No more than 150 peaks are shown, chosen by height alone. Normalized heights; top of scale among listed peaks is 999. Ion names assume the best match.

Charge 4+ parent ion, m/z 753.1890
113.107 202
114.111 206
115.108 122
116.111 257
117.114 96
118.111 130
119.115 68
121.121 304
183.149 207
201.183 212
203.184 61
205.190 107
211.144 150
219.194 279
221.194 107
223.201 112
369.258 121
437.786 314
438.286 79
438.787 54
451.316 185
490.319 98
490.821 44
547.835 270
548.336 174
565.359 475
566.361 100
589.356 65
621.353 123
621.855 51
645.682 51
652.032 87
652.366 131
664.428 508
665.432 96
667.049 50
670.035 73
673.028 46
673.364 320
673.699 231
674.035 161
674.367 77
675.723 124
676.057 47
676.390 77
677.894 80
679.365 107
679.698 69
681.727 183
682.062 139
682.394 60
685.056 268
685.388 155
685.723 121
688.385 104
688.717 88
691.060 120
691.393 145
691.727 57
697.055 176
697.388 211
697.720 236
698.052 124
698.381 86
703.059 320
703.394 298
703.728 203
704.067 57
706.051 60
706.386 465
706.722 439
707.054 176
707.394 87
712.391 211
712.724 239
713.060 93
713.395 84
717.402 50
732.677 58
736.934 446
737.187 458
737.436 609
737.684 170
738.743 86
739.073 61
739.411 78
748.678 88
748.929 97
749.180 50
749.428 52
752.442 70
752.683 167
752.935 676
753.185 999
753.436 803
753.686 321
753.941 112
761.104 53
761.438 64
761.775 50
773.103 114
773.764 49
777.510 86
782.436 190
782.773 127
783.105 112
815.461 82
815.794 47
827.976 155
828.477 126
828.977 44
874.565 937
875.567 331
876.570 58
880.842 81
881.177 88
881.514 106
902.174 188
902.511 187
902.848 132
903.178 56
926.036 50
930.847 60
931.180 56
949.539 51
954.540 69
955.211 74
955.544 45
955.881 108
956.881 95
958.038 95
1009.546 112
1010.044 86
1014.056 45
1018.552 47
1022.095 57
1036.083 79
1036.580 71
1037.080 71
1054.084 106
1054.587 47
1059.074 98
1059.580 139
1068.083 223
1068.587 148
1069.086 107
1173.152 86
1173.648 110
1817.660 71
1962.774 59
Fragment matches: -
Rank 1: no peptide assigned

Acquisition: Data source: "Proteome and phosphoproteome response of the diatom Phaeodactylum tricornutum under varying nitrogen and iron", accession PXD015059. The sample originates from Phaeodactylum tricornutum. Experimental condition: material: cells; fraction: fraction 1. Run on LTQ Orbitrap Velos.